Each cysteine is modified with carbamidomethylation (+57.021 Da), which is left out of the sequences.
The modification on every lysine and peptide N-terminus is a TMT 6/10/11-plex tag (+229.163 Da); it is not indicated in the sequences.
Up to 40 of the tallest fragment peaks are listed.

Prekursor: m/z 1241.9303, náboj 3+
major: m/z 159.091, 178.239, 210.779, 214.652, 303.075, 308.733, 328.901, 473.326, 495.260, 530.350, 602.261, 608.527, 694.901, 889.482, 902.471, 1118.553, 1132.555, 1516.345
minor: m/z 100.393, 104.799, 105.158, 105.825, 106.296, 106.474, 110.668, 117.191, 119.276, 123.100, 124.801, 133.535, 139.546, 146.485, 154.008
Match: ATDGSLQSEDWALNMEICDIINETEEGPK, 60%
Assignments: 530.35 y3, 902.47 b7, 889.48 y6, 1132.56 y8, 159.09 Imm-W, 1118.55 b9, 473.33 y2

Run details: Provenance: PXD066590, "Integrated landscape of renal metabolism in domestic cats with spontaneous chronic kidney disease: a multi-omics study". Source organism: Felis catus. Conditions of this sample: material: kidney cortex. Protein cleavage by trypsin. The instrument was Orbitrap Fusion Lumos.